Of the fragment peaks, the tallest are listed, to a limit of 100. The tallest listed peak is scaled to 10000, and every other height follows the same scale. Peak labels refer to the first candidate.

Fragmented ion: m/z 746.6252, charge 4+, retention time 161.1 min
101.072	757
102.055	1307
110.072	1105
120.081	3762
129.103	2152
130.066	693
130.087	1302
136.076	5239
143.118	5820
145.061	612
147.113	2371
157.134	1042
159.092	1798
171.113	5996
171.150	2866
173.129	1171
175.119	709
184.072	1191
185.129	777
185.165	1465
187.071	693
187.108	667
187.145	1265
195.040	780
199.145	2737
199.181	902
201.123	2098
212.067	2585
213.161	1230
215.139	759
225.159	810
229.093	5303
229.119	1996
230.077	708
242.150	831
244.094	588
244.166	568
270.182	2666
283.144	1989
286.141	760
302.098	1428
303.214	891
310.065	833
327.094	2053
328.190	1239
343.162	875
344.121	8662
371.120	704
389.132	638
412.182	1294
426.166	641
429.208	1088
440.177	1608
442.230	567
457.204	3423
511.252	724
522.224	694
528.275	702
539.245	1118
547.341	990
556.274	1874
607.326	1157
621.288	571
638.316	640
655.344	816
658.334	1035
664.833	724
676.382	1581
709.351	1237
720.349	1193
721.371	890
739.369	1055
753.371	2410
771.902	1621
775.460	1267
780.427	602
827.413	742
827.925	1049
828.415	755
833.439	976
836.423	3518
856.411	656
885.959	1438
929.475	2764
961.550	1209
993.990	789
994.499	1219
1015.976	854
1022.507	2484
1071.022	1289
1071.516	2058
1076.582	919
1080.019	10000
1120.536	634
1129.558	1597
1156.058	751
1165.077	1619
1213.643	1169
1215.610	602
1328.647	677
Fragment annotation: 147.113 is y1, 303.214 is y2, 547.341 is y4, 676.382 is y5, 961.550 is y8, 1076.582 is y9, 1213.643 is y10, 607.326 is y10++, 664.833 is y11++, 721.371 is y12++, 771.902 is y13++, 836.423 is y14++, 885.959 is y15++, 929.475 is y16++, 993.990 is y17++, 1022.507 is y18++, 1080.019 is y19++, 720.349 is y19+++, 1129.558 is y20++, 753.371 is y20+++, 1165.077 is y21++, 229.093 is b2, 344.121 is b3, 457.204 is b4, 556.274 is b5, 655.344 is b6, 129.103 is y1-H2O, 130.087 is y1-NH3, 827.413 is y14-H2O++, 1071.022 is y19-H2O++, 1071.516 is y19-NH3++, 1156.058 is y21-H2O++, 212.067 is b2-NH3, 327.094 is b3-NH3, 440.177 is b4-NH3, 539.245 is b5-NH3, 638.316 is b6-NH3, 709.351 is b7-NH3, 429.208 is a4, 528.275 is a5, 143.118 is int(VA-CO), 171.113 is int(VA), 171.150 is int(VV-CO), 185.165 is int(LV-CO), 187.071 is int(GE), 187.108 is int(SV), 187.145 is int(TL-CO), 199.145 is int(VV), 201.123 is int(DL-CO), 213.161 is int(LV), 215.139 is int(TL), 229.119 is int(DL), 230.077 is int(ND), 270.182 is int(VVA), 286.141 is int(AVN(+0.98)), 302.098 is int(N(+0.98)GE), 328.190 is int(DLV), 343.162 is int(NDL), 389.132 is int(N(+0.98)GES), 442.230 is int(NDLV), 102.055 is immonium E, 110.072 is immonium H, 994.499 is y17++ M+1
Proposed sequence: NNDLVVAVN(+0.98)GESVETLDHDSVVEMIRK
Assignment confidence: 0.99
PTMs: deamidation on N9
Intensity explained: 75%
Precursor neutral mass: 2982.472 Da
Order not shown by the fragments: S20-V22, M24-I25

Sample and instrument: This sample is of Homo sapiens origin. Sample details: method: Q Exactive, LC-MS/MS. The proteins had been digested by trypsin. Fragmentation technique: HCD.